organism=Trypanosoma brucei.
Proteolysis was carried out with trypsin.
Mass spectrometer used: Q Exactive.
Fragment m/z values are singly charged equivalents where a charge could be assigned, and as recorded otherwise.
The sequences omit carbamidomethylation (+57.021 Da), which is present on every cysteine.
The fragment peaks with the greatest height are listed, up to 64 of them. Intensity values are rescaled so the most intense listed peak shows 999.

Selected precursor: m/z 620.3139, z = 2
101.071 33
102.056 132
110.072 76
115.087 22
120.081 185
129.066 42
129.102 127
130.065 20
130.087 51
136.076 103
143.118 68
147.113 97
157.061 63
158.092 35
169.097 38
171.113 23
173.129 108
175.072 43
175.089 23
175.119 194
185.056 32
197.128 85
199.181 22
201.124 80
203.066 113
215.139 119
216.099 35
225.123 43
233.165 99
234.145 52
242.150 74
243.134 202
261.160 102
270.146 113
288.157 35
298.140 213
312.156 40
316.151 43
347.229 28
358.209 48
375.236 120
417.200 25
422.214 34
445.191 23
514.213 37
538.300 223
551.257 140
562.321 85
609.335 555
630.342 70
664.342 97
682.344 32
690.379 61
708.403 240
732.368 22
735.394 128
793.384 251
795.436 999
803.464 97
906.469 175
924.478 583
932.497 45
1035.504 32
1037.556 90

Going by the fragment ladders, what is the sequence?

The neutral mass of the precursor (m/z 620.3139, 2+) is 1238.613 Da.

y ladder, starting at 19.018 for water plus a proton, read from the C-terminus:
y1 175.119: +156.101 = R
y3 375.236: +200.117 = a gap (could be L/I + S, or T + V, in either order)
y4 538.300: +163.064 = Y
y5 609.335: +71.035 = A
y6 708.403: +99.068 = V
y7 795.436: +87.033 = S
y8 924.478: +129.042 = E
y9 1037.556: +113.078 = L/I
From the final y ion to the whole peptide (MH+): 202.06 = a gap (could be A + M, or D + S, in either order)

b series from the N-terminal end, starting value H+ (1.007):
b2 203.066: +202.059 = a gap (could be A + M, or D + S, in either order)
b3 316.151: +113.085 = L/I
b4 445.191: +129.040 = E

So far the sequence reads <gap 202.059>LESVAY<gap 200.117>R, with masses in place of the unread parts. L is written for L/I.

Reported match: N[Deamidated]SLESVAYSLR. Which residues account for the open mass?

202.059 = N[Deamidated]S (calculated 202.059)
200.117 = SL (calculated 200.116)
Peptide mass: 1238.614 Da (calculated).

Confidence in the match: 98%
Fragment annotation: {"175.119": "y1", "375.236": "y3", "538.300": "y4", "609.335": "y5", "708.403": "y6", "795.436": "y7", "924.478": "y8", "1037.556": "y9", "203.066": "b2", "316.151": "b3", "445.191": "b4", "158.092": "y1-NH3", "358.209": "y3-NH3", "906.469": "y8-H2O", "185.056": "b2-H2O", "298.140": "b3-H2O", "514.213": "b5-H2O", "175.072": "a2", "288.157": "a3", "417.200": "a4", "143.118": "VA-CO internal", "171.113": "VA internal", "173.129": "SL-CO internal", "201.124": "SL internal", "215.139": "LE-CO internal", "225.123": "LE-H2O internal", "243.134": "LE internal", "102.056": "immonium E", "136.076": "immonium Y"}